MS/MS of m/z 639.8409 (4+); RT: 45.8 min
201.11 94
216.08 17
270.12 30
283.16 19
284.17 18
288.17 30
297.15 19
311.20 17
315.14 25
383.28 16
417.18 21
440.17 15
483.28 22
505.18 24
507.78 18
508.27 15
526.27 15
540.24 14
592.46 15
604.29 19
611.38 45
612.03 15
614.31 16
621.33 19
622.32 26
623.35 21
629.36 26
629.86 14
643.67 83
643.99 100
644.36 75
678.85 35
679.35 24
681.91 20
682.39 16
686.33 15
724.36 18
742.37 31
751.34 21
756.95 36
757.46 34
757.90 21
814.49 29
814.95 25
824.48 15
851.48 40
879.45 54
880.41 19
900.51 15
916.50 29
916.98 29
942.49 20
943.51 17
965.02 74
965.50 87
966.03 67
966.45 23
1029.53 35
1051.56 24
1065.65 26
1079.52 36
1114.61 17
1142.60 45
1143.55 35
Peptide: AEVNTIPGFDGVVKDAEEAVRIAR (probable)
Calculated monoisotopic mass: 2555.3344 Da
Precursor error: +0.1 ppm
Backbone bonds with an ion: 8 of 23
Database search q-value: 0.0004
From protein: Propionyl-CoA carboxylase alpha chain, mitochondrial (PCCA, P05165)
Order not shown by the fragments: A1-E2, V3-I6, G8-D10, G11-V12, K14-D15, A16-A19, V20-R24
Annotated peaks: b2 = 201.11 | y14+++ = 505.18 | y9++ = 507.78 | y17+++ or b6-NH3 = 611.38 | y5 = 614.31 | y11++ = 629.36 | y18+++ = 643.99 | y12++ = 678.85 | y14++ = 756.95 | y7 or y15++ = 814.49 | y17++ = 916.50 | y18++ = 965.50

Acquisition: The sample derives from Homo sapiens. Conditions of this sample: strain: HEK293A; material: cells; genotype: co-transfected NTD-RRP1B and CTD-PP1g split TurboID; treatment: biotin labeling; time: 4 h biotin labeling; extract: streptavidin affinity purification, on-bead digestion. Digestion: trypsin. The measurements used LTQ Orbitrap as the mass spectrometer and HCD for fragmentation. Fragment m/z values are accurate only to about 0.5.